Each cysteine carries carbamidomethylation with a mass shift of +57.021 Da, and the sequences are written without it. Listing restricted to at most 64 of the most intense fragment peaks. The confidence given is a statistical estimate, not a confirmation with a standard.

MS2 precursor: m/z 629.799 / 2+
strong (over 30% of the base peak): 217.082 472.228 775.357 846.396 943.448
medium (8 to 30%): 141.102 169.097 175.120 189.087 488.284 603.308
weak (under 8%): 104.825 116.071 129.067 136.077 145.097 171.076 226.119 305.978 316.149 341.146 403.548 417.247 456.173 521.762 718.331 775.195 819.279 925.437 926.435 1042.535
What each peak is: AG internal (129.067); PA-CO internal (141.102); PA internal (169.097); y1 (175.120); a2 (189.087); b2 (217.082); PAG internal (226.119); b3 (316.149); PAGD internal (341.146); y3 (417.247); PAGDD internal (456.173); y9^2+ (472.228); y4 (488.284); y10^2+ (521.762); y5 (603.308); y6 (718.331); y7 (775.357); y8 (846.396); y9-H2O (925.437); y9-NH3 (926.435); y9 (943.448)
Candidates, best first:
- TDVPAGDDALER	0.99
Modifications: none
Elemental formula: C51H83N15O22
Calculated mass: 1257.5837 Da
From protein: (R)-2-hydroxyisocaproyl-CoA dehydratase beta subunit (hadC, Q5U923)
Position in protein: 269-280
Organism: Clostridioides difficile
Precursor neutral mass: 1257.583 Da
Residues whose order the peaks leave open: T1-D2, L10-E11

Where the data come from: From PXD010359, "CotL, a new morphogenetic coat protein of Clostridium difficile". The sample material stems from Clostridioides difficile 630. Proteins were proteolysed with trypsin. Instrument and fragmentation method: Q Exactive HF, HCD.